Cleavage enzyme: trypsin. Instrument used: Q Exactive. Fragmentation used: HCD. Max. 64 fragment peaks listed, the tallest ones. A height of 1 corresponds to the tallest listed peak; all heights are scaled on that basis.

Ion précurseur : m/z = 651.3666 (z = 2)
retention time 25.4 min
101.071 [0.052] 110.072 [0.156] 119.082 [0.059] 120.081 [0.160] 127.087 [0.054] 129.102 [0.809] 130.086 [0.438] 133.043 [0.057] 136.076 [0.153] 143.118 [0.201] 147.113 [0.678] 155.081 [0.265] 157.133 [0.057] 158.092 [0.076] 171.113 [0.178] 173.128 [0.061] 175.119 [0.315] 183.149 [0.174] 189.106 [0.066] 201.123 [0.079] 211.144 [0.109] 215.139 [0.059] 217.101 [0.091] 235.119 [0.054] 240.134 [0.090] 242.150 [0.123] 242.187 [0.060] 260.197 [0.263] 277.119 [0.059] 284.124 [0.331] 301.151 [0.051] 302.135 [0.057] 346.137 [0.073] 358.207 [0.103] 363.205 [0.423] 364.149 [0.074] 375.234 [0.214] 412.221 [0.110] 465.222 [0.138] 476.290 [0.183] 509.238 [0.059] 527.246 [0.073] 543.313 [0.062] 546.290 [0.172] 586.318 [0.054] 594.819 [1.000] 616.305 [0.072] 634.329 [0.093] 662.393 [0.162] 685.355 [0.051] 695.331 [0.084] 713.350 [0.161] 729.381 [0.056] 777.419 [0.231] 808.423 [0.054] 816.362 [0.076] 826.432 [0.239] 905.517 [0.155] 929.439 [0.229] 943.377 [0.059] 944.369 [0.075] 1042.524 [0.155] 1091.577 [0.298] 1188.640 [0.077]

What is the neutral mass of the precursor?
It is 1300.719 Da, since (m/z − 1.00728) × 2 gives that value.

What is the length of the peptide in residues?
The peptide is 12 residues long.

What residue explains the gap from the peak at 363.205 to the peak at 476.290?
The gap equals 113.085 and corresponds to leucine or isoleucine (L/I), which has a residue mass of 113.084.

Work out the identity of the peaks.
int(PG-CO) = 127.09, y1-H2O = 129.10, y1-NH3 = 130.09, y1 = 147.11, int(PG) = 155.08, a2 = 183.15, int(IC-CO) = 189.11, b2 = 211.14, int(IC) = 217.10, y2-H2O = 242.19, y2 = 260.20, int(PGE) = 284.12, int(DSV) = 302.14, y3 = 363.21, int(PGEK) = 412.22, y4 = 476.29, int(PGEKD) = 527.25, y10 2+ = 546.29, y11 2+ = 594.82, y6 = 662.39, y7 = 777.42, b8-H2O = 808.42, b8 = 826.43, y8 = 905.52, b10 = 1042.52, y10 = 1091.58, y11 = 1188.64

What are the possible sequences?
IPGEKDSVICLK 0.99

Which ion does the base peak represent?
m/z 594.819 is y11 2+: the last 11 residues (PGEKDSVICLK), charge 2+.

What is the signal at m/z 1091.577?
The peak at m/z 1091.577 is assigned to y10, which represents the last 10 residues (GEKDSVICLK), charge 1+.

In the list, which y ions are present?
y1, y2, y3, y4, y6, y7, y8, y10 and y11.